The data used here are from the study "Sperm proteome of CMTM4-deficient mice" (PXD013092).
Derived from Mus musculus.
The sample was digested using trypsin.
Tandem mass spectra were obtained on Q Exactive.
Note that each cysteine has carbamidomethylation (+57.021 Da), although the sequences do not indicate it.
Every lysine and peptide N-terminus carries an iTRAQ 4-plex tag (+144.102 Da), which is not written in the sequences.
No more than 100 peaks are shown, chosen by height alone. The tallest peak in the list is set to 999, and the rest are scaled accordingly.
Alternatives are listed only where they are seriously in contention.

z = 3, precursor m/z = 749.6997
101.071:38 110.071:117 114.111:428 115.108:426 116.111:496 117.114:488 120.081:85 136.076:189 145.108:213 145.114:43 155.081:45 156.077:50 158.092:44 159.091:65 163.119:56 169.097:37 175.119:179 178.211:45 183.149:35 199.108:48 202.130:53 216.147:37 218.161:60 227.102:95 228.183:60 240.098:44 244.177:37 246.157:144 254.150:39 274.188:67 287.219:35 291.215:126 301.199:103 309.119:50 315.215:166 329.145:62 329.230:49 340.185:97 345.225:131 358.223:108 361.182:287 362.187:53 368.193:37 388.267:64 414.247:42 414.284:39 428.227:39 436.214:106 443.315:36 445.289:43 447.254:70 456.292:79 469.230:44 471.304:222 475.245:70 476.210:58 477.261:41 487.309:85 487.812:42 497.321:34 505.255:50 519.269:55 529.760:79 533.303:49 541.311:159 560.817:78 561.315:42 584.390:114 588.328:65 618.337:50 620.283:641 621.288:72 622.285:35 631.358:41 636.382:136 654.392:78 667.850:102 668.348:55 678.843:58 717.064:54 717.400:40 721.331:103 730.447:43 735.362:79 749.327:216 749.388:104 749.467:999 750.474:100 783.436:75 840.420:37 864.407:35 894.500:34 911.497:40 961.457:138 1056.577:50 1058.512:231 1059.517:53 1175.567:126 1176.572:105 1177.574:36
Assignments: y1 = 175.119; y4 = 436.214; y7 = 735.362; y8 = 864.407; y9 = 961.457; y10 = 1058.512; y10^2 = 529.760; b1 = 202.130; b2 = 315.215; b4 = 541.311; b5 = 654.392; b6 = 783.436; b7 = 911.497; y1-NH3 = 158.092; b5-H2O = 636.382; a2 = 287.219; IPE internal = 340.185; PELE internal = 469.230; immonium Q = 101.071; immonium Y = 136.076; intact tag = 145.108; reporter = 114.111; reporter = 115.108; reporter = 116.111; reporter = 117.114; y10 M+1 = 1059.517
Top candidate: GIPELEQYDPPELADSSSR
Reliability: 99%
PTMs: only the fixed ones
Molecular formula: C94[13C]3H151N24[15N]O36
Monoisotopic mass: 2246.0825 Da
Matched intensity: 38%
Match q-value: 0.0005
Protein match: N-terminal kinase-like protein (Scyl1, Q9EQC5)
Position in protein: 177-195
Residues whose order the peaks leave open: P3-E4, Y8-D9, L13-D15